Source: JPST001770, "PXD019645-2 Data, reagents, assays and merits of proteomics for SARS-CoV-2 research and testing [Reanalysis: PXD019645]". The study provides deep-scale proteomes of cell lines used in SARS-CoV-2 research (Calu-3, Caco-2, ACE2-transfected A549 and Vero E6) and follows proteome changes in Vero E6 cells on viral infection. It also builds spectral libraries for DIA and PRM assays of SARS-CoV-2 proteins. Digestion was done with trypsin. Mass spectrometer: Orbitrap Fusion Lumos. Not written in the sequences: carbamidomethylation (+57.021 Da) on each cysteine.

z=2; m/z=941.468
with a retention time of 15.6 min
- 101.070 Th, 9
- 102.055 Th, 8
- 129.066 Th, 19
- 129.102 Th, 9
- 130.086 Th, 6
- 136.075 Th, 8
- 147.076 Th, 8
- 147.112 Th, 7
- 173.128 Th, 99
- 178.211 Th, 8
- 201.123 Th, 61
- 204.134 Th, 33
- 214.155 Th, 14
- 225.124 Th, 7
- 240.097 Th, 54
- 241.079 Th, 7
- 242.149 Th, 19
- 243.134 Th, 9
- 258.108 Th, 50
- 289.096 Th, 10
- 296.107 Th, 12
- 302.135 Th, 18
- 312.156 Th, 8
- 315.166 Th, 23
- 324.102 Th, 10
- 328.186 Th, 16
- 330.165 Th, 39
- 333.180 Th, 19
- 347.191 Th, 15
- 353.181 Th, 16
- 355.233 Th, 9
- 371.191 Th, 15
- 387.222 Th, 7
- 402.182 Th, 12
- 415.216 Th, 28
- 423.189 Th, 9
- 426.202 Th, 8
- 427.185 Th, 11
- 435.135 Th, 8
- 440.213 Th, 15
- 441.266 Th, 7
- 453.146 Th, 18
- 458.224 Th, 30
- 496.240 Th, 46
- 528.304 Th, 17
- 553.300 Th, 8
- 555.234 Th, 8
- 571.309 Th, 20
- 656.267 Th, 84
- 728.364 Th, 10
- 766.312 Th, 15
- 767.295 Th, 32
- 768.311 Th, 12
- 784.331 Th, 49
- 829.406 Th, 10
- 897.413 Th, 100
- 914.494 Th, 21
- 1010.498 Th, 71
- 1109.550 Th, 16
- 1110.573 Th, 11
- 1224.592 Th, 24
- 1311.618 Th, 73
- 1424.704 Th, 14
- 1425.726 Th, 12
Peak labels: y1 = 147.112; y2 = 204.134; y3 = 333.180; y4 = 496.240; y5 = 656.267; y6 = 784.331; y7 = 897.413; y8 = 1010.498; y10 = 1224.592; y11 = 1311.618; y12 = 1424.704; b2 = 201.123; b3 = 330.165; b4 = 458.224; b5 = 571.309; y1-H2O = 129.102; y1-NH3 = 130.086; y3-H2O = 315.166; y6-H2O = 766.312; y6-NH3 = 767.295; b3-H2O = 312.156; b4-H2O = 440.213; b5-H2O = 553.300; a2 = 173.128; int. QL-CO = 214.155; int. LE-H2O = 225.124; int. EQ-H2O = 240.097; int. QL = 242.149; int. LE = 243.134; int. EQ = 258.108; int. QC = 289.096; int. CY-CO = 296.107; int. SDV = 302.135; int. CY = 324.102; int. DVI = 328.186; int. LEQ-H2O = 353.181; int. ILQ = 355.233; int. LEQ = 371.191; int. LQC = 402.182; int. LSDV = 415.216; int. CYE-H2O = 435.135; int. CYE = 453.146; imm. Q = 101.070; imm. E = 102.055; imm. Y = 136.075
Peptide: SLEQLSDVILQCYEGK
Certainty: almost certain
Mods: only the fixed ones
Elemental formula: C81H132N20O29S
Monoisotopic mass: 1880.9190 Da
Explained intensity: 85%